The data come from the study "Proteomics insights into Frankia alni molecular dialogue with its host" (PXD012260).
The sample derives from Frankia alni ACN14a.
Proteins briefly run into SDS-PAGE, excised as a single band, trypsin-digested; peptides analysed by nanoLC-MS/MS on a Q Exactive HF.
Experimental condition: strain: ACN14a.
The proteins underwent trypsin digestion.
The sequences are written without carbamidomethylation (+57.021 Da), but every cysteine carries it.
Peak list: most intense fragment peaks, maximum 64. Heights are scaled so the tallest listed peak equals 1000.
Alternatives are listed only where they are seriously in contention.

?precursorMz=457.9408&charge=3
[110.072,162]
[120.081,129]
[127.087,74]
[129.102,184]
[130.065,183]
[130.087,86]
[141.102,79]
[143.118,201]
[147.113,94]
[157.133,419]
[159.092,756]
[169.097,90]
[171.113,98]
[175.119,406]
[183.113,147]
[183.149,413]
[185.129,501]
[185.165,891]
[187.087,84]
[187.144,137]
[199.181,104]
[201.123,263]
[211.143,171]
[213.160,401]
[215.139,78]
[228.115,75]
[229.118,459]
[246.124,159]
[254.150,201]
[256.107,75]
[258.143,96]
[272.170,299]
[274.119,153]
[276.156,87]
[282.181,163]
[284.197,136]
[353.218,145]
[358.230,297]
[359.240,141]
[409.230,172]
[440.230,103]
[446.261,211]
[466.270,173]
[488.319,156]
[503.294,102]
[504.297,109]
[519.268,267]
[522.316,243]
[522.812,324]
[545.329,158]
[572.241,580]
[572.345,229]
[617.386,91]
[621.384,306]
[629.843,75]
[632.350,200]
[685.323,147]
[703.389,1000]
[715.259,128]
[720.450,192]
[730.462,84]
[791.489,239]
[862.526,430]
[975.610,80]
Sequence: LDAPIAAVVIHPR 99%
PTMs: none
Calculated monoisotopic mass: 1370.8034 Da
Mass error: -2.1 ppm
Bond coverage: 10 of 12
Protein match: DUF4139 domain-containing protein (FRAAL0646, Q0RSY4)
Taxon: Frankia alni
Observed mass: 1370.801 Da
Order not shown by the fragments: L1-D2, A3-P4
Matched peaks: 110.07: imm(H), 175.12: y1, 201.12: a2, 229.12: b2, 272.17: y2, 282.18: int(API), 353.22: int(APIA), 409.23: y3, 522.32: y4, 621.38: y5, 720.45: y6, 791.49: y7, 862.53: y8, 975.61: y9